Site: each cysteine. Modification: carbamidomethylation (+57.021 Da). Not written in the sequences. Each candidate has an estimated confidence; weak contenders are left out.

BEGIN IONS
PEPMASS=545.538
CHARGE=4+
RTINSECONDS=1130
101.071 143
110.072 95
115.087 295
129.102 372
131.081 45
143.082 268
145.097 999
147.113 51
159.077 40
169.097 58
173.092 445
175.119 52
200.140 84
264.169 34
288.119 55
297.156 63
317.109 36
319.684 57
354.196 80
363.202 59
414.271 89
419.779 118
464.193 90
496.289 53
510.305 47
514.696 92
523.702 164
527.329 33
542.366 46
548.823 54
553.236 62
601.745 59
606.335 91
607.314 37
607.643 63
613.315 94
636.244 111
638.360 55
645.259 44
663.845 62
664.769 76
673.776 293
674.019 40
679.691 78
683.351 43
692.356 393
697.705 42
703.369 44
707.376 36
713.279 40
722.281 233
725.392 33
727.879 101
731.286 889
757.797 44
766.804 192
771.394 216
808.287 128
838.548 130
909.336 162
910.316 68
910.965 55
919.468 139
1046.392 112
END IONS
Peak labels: y1 at 147.113 | y4 at 414.271 | y5 at 542.366 | y8 at 838.548 | y8++ at 419.779 | y10++ at 548.823 | y11++ at 606.335 | y12++ at 663.845 | y13++ at 692.356 | y14++ at 727.879 | y15++ at 771.394 | y18++ at 919.468 | y18+++ at 613.315 | y20+++ at 679.691 | y21+++ at 703.369 | b2 at 143.082 | b6 at 510.305 | b7 at 638.360 | b7++ at 319.684 | b8 at 725.392 | b8++ at 363.202 | y1-H2O at 129.102 | y13-H2O++ at 683.351 | b8-H2O++ at 354.196 | a2 at 115.087 | PAQ internal at 297.156 | immonium Q at 101.071
Possible identities:
* AAAKPAQSAGDDEEPAKKPAVK, very strong, 99%
Modifications: none
Formula: C93H155N27O33
Intensity explained: 38%
Backbone bonds with an ion: 14 of 21
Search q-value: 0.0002
Species: Toxoplasma gondii
Neutral mass: 2178.123 Da
Order not fixed by the main ion series: A3-K4, P5-A6, P15-K17, P19-V21
Probable second peptide in the scan: TADGSGVHTGDGDCER (3+), giving b2 at 173.092 | y1 at 175.119 | b3 at 288.119 | y3 at 464.193 | y5 at 636.244 | y7 at 808.287 | y8 at 909.336 | y9 at 1046.392

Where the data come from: The sample under study is from Toxoplasma gondii RH. The study sought to identify conoid-associated proteins in Toxoplasma gondii tachyzoites by proximity biotinylation (BioID). Three apical bait proteins (SAS6L, RNG2, MORN3) were fused to the biotin ligase BirA*, and streptavidin-enriched proteins were compared with those from the untagged parental line by label-free spectral counting. The digesting enzyme was trypsin. The spectra were recorded on Q Exactive.